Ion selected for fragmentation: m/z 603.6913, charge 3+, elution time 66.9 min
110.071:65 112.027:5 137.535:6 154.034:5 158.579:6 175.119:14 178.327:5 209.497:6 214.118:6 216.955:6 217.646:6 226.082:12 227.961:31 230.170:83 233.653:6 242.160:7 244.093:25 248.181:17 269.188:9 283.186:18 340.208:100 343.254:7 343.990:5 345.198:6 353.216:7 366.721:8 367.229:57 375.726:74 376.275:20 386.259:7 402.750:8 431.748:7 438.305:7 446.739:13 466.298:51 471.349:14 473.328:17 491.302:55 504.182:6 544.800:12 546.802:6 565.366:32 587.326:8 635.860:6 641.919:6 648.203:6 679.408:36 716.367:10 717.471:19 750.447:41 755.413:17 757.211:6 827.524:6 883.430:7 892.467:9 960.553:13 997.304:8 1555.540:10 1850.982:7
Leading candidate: [TMT6plex]-HVVNAVNEILK[TMT6plex]D [0.99]
Mods: a TMT 6/10/11-plex tag on the N-terminus and a TMT 6/10/11-plex tag on K11; Precursor mass error: -2.3 ppm; Intensity explained: 68%; Backbone bonds with an ion: 8 of 11; Source protein: transketolase (Tkt, Q9VHN7); Residues: 615-626; Observed mass: 1808.052 Da; Order not shown by the fragments: N7-E8, K11-D12
Assigned peaks: 491.30 (y2) | 717.47 (y4) | 960.55 (y6) | 367.23 (b1) | 466.30 (b2) | 233.65 (b2++) | 565.37 (b3) | 283.19 (b3++) | 679.41 (b4) | 340.21 (b4++) | 750.45 (b5) | 375.73 (b5++) | 546.80 (b8++) | 366.72 (b5-H2O++) | 438.31 (a2) | 214.12 (int(VN)) | 226.08 (int(NE-H2O)) | 244.09 (int(NE)) | 471.35 (int(LK[TMT6plex])) | 110.07 (imm(H)) | 230.17 (whole tag)

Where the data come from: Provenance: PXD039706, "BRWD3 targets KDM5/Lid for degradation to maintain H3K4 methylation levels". The sample analysed here came from Drosophila melanogaster. Conditions of this sample: material: embryos; time: 18-24 h after egg laying; extract: anti-HA immunoprecipitation; mixed conditions: BRWD3-HA IP and Oregon-R control IP, 3 replicates each. The sample was digested using trypsin. Note that the data were acquired on Orbitrap Fusion with HCD fragmentation.